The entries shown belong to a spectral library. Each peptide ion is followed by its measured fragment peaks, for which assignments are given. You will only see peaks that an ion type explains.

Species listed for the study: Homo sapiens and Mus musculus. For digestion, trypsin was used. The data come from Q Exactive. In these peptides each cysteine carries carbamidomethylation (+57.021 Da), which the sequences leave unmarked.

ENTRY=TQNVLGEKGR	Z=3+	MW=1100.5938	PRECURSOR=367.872
#mz,norm. int.,Ion
84.045,681,immonium E-H2O
84.081,570,immonium K-NH3
86.097,992,immonium L/I
101.071,258,immonium Q
102.055,210,immonium E
112.087,107,immonium R-NH3
175.119,338,y1
230.113,267,b2
232.140,212,y2
273.652,327,y5++
330.195,575,y6++
360.234,281,y3
379.730,225,y7++
436.751,281,y8++
491.772,218,y9-H2O++
492.266,609,y9-NH3++
546.299,999,y5
659.382,712,y6
ID confidence: secure, 99%

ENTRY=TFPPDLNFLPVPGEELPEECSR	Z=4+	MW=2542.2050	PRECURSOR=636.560
#mz,norm. int.,Ion
175.119,57,y1
187.071,31,int GE
197.128,89,int PV
199.107,47,int PE-CO
221.128,378,a2
227.102,44,int PE
249.123,105,b2
259.092,39,int EE
284.123,273,int PGE
310.139,81,int PPD
316.113,54,int GEE
389.162,409,y6++
413.166,481,int PGEE
422.180,60,y3
423.225,82,int PPDL
480.247,35,int PVPGE
526.249,179,int PGEEL
537.266,162,int PPDLN
551.222,155,y4
609.286,77,int PVPGEE
651.784,405,y11++
671.339,35,b6
680.265,153,y5
684.334,298,int PPDLNF
760.293,34,y6-NH3
767.373,63,b7-H2O
768.361,45,b7-NH3
777.318,999,y6
785.380,155,b7
890.401,107,y7
914.440,51,b8-H2O
915.431,56,b8-NH3
932.449,147,b8
1019.445,60,y8
1045.532,50,b9
1148.483,27,y9
1205.507,92,y10
1241.656,35,b11
1302.561,216,y11
ID confidence: secure, 99%